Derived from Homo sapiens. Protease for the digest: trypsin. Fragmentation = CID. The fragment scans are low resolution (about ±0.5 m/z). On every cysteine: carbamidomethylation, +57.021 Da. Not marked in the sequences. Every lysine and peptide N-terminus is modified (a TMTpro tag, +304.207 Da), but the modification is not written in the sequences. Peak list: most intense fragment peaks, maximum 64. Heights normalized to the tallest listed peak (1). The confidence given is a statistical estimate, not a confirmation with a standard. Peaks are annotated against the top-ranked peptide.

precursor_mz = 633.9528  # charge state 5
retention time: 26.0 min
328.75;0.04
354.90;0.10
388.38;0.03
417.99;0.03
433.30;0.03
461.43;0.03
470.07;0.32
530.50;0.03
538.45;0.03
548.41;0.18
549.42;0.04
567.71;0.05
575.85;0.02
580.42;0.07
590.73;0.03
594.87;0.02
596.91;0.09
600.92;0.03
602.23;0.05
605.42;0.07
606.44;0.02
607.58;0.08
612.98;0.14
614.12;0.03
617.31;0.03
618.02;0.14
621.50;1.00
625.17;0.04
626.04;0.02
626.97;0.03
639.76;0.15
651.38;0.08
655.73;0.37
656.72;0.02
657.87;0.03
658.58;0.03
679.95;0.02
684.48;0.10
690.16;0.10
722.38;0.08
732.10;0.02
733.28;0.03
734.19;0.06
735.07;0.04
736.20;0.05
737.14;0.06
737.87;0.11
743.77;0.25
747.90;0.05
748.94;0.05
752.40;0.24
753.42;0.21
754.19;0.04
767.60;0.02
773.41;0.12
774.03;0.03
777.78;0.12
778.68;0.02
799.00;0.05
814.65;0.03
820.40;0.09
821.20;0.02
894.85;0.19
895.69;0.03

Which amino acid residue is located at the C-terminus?
K, that is, lysine.

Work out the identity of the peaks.
470.07 y5++, 743.77 b15+++, 894.85 y13++, 548.41 b2, 773.41 y15+++, 777.78 y11++, 684.48 b4-H2O or y9++, 354.90 y3++, 690.16 b7++, 820.40 b17+++ or y4-NH3, 596.91 y13+++, 607.58 y2, 605.42 b3, 549.42 b2 isotope, 606.44 b3 isotope

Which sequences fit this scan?
- QDGPM(ox)PKPHSVSLNDTETRK (confidence 98%)

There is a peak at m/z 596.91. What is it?
m/z 596.91 is y13+++: the last 13 residues (PHSVSLNDTETRK), charge 3+.

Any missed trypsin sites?
missed=1; after R19.

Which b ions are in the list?
b2, b3, b7 and b15.